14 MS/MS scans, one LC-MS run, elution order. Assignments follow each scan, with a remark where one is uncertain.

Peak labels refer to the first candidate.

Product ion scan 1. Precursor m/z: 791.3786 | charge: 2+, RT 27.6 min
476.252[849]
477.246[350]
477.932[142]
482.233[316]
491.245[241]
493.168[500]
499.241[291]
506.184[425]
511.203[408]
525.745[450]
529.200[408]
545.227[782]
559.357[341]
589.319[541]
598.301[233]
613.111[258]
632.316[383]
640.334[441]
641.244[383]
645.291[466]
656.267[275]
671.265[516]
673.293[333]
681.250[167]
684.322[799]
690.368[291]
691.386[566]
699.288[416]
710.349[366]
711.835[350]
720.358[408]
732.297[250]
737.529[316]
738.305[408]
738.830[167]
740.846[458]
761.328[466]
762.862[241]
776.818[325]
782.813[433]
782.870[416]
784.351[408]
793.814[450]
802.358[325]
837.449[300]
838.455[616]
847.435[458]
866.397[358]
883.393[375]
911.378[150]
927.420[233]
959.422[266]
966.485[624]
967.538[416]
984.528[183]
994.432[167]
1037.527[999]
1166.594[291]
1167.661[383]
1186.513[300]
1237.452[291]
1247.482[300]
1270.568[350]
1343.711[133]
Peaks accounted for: 476.252 (y4) | 589.319 (y5 +I) | 690.368 (y6 +T) | 837.449 (y7 +F) | 966.485 (y8 +E) | 1037.527 (y9 +A) | 762.862 (y14++) | 545.227 (b6) | 710.349 (y13-H2O++) | 782.870 (precursor-NH3++) | 491.245 (int EFTI)
Peptide: GSTGNQAEFTINNTK
ID confidence: very high
Mods: none | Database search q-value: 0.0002 | Stretches of unproven order: S2-Q6, N12-K15

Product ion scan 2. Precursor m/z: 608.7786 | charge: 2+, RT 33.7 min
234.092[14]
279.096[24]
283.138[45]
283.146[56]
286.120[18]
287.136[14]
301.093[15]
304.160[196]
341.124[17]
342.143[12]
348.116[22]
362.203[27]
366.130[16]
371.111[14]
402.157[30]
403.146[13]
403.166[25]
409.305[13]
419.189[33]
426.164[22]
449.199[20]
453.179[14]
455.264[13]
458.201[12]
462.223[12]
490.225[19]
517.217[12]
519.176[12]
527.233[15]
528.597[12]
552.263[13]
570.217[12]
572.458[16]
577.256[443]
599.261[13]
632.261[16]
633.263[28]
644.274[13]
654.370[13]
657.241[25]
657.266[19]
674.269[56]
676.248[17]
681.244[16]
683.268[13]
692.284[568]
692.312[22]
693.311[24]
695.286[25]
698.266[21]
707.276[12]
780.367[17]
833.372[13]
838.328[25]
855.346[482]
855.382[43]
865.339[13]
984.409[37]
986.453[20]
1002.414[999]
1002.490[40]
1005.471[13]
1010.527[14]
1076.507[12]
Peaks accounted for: 304.160 (y2 +ER) | 419.189 (y3 +D) | 490.225 (y4 +A) | 577.256 (y5 +S) | 692.284 (y6 +D) | 855.346 (y7 +Y) | 1002.414 (y8 +F) | 362.203 (b3 +TIF) | 287.136 (y2-NH3) | 402.157 (y3-NH3) | 674.269 (y6-H2O) | 838.328 (y7-NH3) | 984.409 (y8-H2O) | 279.096 (int YD) | 348.116 (int YDS-H2O) | 366.130 (int YDS) | 403.146 (int SADE) | 426.164 (int FYD)
Peptide: TIFYDSADER
ID confidence: very high
Mods: none | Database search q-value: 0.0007 | Stretches of unproven order: T1-I2, E9-R10

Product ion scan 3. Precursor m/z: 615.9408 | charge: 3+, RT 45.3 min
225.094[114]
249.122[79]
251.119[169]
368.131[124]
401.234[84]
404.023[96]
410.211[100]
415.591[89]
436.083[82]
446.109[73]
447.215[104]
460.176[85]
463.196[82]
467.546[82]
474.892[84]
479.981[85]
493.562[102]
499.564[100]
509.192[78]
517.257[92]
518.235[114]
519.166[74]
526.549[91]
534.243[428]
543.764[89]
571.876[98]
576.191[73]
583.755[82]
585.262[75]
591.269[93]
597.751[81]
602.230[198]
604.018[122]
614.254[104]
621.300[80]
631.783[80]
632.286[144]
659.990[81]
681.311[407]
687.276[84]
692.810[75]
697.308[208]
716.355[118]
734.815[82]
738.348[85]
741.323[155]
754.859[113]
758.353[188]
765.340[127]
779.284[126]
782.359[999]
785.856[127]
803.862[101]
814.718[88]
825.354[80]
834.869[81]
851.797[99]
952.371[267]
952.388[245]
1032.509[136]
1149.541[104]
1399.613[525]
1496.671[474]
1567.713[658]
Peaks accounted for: 534.243 (y4) | 681.311 (y5 +F) | 782.359 (y6 +T) | 1032.509 (y8 +HL) | 631.783 (y10++ +DD) | 1399.613 (y11 +H) | 1496.671 (y12 +P) | 499.564 (y12+++) | 1567.713 (y13 +A) | 447.215 (b4) | 765.340 (y6-NH3) | 251.119 (a2) | 249.122 (int TF) | 602.230 (int PHDDH)
Peptide: MFAPHDDHLTFAC(cam)QR
ID confidence: very high
Mods: carbamidomethylation on C13 | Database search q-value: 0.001 | From protein: Sushi domain-containing protein (A0A8C1PBN5) | Stretches of unproven order: M1-F2, H8-L9, A12-R15

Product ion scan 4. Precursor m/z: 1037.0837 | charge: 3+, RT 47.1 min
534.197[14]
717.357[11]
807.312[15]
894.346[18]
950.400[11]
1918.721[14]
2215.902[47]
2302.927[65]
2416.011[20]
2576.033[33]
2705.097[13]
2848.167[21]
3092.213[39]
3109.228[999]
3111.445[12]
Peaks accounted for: 717.357 (y6) | 1918.721 (y16) | 2215.902 (y19 +PSL) | 2302.927 (y20 +S) | 2416.011 (y21 +I) | 2576.033 (y22 +C(cam)) | 2848.167 (y25 +SGQ) | 534.197 (b5) | 807.312 (b7 +C(cam)I) | 894.346 (b8 +S) | 3109.228 (precursor)
Peptide: C(cam)TSGQC(cam)ISPSLVC(cam)NGDHDC(cam)EDGLDEQR
ID confidence: high
Mods: carbamidomethylation on C1, carbamidomethylation on C6, carbamidomethylation on C13 and carbamidomethylation on C19 | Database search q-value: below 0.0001 | Stretches of unproven order: C1-T2, S3-Q5, P9-L11, V12-D21, G22-R27

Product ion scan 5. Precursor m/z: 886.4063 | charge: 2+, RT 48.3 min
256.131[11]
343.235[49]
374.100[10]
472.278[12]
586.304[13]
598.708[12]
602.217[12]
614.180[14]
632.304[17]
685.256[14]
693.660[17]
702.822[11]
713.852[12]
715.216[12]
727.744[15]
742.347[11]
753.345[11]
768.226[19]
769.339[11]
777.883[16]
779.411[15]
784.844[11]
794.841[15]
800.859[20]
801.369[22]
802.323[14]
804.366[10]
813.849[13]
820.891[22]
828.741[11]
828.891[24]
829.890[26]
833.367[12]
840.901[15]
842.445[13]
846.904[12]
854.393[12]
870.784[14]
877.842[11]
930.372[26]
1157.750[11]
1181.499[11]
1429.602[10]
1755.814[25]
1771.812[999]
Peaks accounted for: 343.235 (y3 +PVK) | 472.278 (y4 +E) | 632.304 (y5 +C(cam)) | 842.445 (y7 +PL) | 828.891 (y14++) | 602.217 (b5) | 930.372 (b8 +GRD) | 1429.602 (b12) | 1771.812 (precursor)
Peptide: DQGWDGRDPLC(cam)EPVK
ID confidence: high
Mods: carbamidomethylation on C11 | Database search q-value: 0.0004 | Stretches of unproven order: Q2-D5, G6-D8, P9-L10, P13-K15

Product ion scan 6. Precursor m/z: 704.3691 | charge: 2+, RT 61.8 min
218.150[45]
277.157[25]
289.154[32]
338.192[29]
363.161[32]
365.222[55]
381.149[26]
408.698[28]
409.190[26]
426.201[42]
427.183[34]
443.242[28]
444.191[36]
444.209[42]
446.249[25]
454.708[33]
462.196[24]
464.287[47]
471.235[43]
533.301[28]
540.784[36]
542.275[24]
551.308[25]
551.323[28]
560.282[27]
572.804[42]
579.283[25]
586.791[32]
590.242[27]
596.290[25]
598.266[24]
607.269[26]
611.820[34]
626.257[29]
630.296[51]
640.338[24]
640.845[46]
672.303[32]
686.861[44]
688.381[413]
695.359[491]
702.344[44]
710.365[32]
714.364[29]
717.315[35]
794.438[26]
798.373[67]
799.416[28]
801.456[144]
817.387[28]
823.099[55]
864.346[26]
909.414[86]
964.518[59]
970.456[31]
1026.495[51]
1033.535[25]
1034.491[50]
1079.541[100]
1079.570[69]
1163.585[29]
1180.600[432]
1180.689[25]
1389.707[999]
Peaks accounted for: 218.150 (y2 +AK) | 365.222 (y3 +F) | 464.287 (y4 +V) | 551.323 (y5 +S) | 688.381 (y6 +H) | 801.456 (y7 +L) | 964.518 (y8 +Y) | 1079.541 (y9 +D) | 1180.600 (y10 +T) | 640.338 (y11++ +V) | 444.209 (b4) | 607.269 (b5 +Y) | 533.301 (y5-H2O) | 1163.585 (y10-NH3) | 426.201 (b4-H2O) | 427.183 (b4-NH3) | 590.242 (b5-NH3) | 702.344 (b6-H2O) | 1026.495 (b9-NH3) | 586.791 (b10-H2O++) | 695.359 (precursor-H2O++) | 277.157 (int YL) | 471.235 (int HSVF)
Peptide: QVTDYLHSVFAK
ID confidence: very high
Mods: none | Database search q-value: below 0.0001 | Stretches of unproven order: A11-K12

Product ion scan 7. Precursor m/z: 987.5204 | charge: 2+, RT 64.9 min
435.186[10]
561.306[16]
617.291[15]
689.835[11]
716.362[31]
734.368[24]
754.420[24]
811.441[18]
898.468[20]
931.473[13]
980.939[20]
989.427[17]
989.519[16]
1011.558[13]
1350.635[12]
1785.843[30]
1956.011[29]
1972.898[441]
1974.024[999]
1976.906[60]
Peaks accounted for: 754.420 (y7) | 811.441 (y8 +G) | 898.468 (y9 +S) | 1011.558 (y10 +L) | 734.368 (b7) | 561.306 (y11-H2O++) | 617.291 (b6-H2O) | 716.362 (b7-H2O) | 1974.024 (precursor)
Peptide: LPSYSSVTQLSGPQSGPLR
ID confidence: high
Mods: none | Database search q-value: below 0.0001 | Stretches of unproven order: L1-V7, T8-Q9, P13-R19

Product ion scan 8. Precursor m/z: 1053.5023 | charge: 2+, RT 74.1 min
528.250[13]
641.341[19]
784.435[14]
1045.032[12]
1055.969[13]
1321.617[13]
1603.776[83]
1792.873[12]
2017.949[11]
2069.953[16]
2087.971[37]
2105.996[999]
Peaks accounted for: 528.250 (b4) | 641.341 (b5 +I) | 2105.996 (precursor)
Peptide: NYLHIGIDAAELQMGDSMK
ID confidence: low

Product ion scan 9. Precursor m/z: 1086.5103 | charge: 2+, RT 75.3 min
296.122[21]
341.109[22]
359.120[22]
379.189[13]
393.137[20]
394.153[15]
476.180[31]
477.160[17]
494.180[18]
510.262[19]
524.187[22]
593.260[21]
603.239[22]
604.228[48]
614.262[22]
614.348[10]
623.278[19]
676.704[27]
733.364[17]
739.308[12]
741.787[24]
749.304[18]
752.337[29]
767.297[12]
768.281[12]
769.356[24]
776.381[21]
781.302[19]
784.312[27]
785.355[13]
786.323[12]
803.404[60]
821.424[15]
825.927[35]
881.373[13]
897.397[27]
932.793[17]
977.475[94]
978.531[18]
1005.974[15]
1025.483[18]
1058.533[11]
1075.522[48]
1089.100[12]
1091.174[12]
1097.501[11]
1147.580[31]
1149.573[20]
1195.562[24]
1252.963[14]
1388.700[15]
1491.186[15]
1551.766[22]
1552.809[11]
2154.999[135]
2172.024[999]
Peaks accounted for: 803.404 (y7) | 977.475 (y9 +SS) | 1147.580 (y11 +AV) | 1388.700 (y13 +LQ) | 1551.766 (y14 +Y) | 776.381 (y14++) | 825.927 (y15++ +V) | 359.120 (b3 +EDN) | 784.312 (b6 +YVY) | 897.397 (b7 +L) | 1195.562 (b10 +QAV) | 1058.533 (y10-H2O) | 341.109 (b3-H2O) | 603.239 (b5-H2O) | 604.228 (b5-NH3) | 767.297 (b6-NH3) | 2172.024 (precursor) | 393.137 (int DNY)
Peptide: EDNYVYLQAVSSAFTAHEK
ID confidence: high
Mods: none | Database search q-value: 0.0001 | Stretches of unproven order: E1-N3, A9-V10, A13-K19

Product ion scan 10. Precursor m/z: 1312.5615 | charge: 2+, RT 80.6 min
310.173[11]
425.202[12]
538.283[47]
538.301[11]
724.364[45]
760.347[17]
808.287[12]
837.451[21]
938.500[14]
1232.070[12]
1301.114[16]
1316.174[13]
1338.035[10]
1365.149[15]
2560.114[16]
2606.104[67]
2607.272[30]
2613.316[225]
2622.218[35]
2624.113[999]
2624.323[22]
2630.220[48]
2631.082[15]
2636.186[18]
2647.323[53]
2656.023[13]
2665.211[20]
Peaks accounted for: 310.173 (y2 +YK) | 425.202 (y3 +D) | 538.283 (y4 +L) | 724.364 (y5 +W) | 837.451 (y6 +L) | 938.500 (y7 +T) | 760.347 (b7-H2O) | 2624.113 (precursor)
Peptide: VTLDDSFM(ox)ENC(cam)DENTLWLDYK
ID confidence: high
Mods: oxidation on M8 and carbamidomethylation on C11 | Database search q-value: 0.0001 | Stretches of unproven order: V1-N14, Y20-K21

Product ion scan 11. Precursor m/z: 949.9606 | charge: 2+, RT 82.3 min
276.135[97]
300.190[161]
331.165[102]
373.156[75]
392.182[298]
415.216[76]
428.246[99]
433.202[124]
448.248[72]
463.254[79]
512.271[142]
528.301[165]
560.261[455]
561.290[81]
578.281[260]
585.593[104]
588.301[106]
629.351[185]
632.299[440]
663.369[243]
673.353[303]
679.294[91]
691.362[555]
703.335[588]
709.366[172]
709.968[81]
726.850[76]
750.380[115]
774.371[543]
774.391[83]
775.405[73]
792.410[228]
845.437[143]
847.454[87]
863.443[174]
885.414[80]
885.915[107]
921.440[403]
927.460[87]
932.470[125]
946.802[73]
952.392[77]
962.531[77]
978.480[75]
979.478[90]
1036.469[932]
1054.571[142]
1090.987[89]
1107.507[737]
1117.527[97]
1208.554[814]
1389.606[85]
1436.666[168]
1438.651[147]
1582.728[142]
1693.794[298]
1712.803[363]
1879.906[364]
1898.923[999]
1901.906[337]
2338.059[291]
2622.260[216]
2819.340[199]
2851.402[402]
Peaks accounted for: 433.202 (y3 +EER) | 632.299 (y5 +AQ) | 703.335 (y6 +A) | 774.371 (y7 +A) | 921.440 (y8 +F) | 1036.469 (y9 +D) | 1107.507 (y10 +A) | 1208.554 (y11 +T) | 1436.666 (y13 +DI) | 1712.803 (y15 +LY) | 300.190 (b3 +SVL) | 463.254 (b4 +Y) | 578.281 (b5 +D) | 691.362 (b6 +I) | 792.410 (b7 +T) | 863.443 (b8 +A) | 978.480 (b9 +D) | 673.353 (b6-H2O) | 774.391 (b7-H2O) | 845.437 (b8-H2O) | 663.369 (a6) | 392.182 (int LYD) | 979.478 (b9 M+1)
Peptide: SVLYDITADFAAAQEER
ID confidence: very high
Mods: none | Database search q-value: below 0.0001 | Stretches of unproven order: S1-V2, A13-Q14, E15-R17

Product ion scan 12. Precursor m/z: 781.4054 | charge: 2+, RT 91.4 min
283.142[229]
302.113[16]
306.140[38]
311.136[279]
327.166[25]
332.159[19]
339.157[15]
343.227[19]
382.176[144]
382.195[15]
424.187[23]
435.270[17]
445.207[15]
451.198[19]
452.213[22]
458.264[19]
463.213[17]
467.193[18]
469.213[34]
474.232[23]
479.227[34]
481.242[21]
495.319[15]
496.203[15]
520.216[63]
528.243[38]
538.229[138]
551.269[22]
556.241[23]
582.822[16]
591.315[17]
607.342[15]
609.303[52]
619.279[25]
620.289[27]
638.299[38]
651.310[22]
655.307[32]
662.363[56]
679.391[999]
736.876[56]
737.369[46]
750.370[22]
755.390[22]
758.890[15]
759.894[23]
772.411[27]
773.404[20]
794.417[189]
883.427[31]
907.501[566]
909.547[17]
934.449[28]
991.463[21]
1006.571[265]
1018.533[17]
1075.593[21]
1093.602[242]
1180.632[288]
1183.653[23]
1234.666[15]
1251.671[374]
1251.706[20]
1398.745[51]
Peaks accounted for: 435.270 (y3 +LFR) | 679.391 (y5 +PF) | 794.417 (y6 +D) | 907.501 (y7 +I) | 1006.571 (y8 +V) | 1093.602 (y9 +S) | 1180.632 (y10 +S) | 1251.671 (y11 +A) | 1398.745 (y12 +F) | 311.136 (b2 +YF) | 382.176 (b3 +A) | 556.241 (b5 +SS) | 655.307 (b6 +V) | 662.363 (y5-NH3) | 1075.593 (y9-H2O) | 451.198 (b4-H2O) | 538.229 (b5-H2O) | 283.142 (a2) | 528.243 (a5)
Peptide: YFASSVIDPFLFR
ID confidence: very high
Mods: none | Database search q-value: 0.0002 | Stretches of unproven order: P9-F10, L11-R13

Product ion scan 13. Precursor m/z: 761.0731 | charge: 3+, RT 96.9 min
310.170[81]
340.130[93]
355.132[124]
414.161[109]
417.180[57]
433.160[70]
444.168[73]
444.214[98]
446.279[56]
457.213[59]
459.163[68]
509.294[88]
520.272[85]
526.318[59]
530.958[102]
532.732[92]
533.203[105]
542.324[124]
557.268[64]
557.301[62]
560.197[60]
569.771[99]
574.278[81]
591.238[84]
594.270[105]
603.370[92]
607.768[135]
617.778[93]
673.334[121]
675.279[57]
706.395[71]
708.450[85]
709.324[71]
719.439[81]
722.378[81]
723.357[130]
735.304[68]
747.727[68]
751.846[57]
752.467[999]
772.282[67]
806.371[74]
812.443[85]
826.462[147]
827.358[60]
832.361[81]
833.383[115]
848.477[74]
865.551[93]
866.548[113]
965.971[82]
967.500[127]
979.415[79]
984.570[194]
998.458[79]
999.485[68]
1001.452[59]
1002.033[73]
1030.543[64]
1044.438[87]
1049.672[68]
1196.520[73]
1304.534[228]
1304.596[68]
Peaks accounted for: 542.324 (y5) | 752.467 (y7 +PL) | 865.551 (y8 +I) | 1049.672 (y10 +AL) | 967.500 (y18++) | 998.458 (b9) | 1002.033 (y19-H2O++)
Peptide: IFSSESAFESFALIPLQGPLK
ID confidence: high
Mods: none | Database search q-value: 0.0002 | Stretches of unproven order: I1-S3, S4-E9, S10-F11, A12-L13, P15-L16, Q17-K21

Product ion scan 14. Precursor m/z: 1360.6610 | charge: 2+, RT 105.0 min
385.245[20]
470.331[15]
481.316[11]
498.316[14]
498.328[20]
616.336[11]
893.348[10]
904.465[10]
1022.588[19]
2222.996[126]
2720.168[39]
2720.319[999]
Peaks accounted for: 616.336 (y5) | 2222.996 (y19) | 385.245 (b4) | 498.328 (b5 +L) | 1022.588 (b10) | 470.331 (a5) | 2720.319 (precursor)
Peptide: SIALLPQEGIMFWSETGDEAQIER
ID confidence: low

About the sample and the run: Peptides were generated by digestion with trypsin. Instrument: timsTOF Pro.